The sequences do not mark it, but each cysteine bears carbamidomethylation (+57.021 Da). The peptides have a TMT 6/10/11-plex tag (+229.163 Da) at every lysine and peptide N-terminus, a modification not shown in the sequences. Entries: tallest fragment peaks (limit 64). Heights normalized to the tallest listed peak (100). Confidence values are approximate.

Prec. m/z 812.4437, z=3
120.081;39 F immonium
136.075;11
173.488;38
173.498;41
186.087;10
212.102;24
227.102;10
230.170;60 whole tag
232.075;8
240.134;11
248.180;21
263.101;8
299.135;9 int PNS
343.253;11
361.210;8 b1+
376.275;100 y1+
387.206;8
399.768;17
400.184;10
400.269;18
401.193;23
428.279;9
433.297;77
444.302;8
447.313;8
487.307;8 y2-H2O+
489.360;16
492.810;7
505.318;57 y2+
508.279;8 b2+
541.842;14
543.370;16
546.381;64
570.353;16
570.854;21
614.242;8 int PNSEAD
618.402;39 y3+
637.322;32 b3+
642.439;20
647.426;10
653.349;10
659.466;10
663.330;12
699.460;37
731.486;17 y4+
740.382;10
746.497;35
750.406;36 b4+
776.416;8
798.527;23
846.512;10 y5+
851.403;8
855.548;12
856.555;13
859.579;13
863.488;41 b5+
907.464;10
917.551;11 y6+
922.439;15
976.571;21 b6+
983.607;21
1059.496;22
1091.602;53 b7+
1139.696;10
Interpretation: MFEILLDPNSEADLLEK - almost certain, 99%
Modified residues: only the fixed ones | Explained intensity: 40% | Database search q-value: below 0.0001 | Measured neutral mass: 2434.309 Da
Another precursor seems to contribute: ITVVGVGQVGMACAISILGK (3+), giving y2+ (433.30); b2+ (444.30); b3+ (543.37); y3+ (546.38); b4+ (642.44); y4+ (659.47); b5+ (699.46); y5+ (746.50); b6+ (798.53); b7+ (855.55); y6+ (859.58); b8+ (983.61); b10+ (1139.70)

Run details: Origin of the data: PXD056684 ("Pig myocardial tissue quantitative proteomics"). The sample analysed here came from Sus scrofa domesticus. Digestion enzyme: trypsin. MS instrument: Orbitrap Fusion | fragmentation: HCD.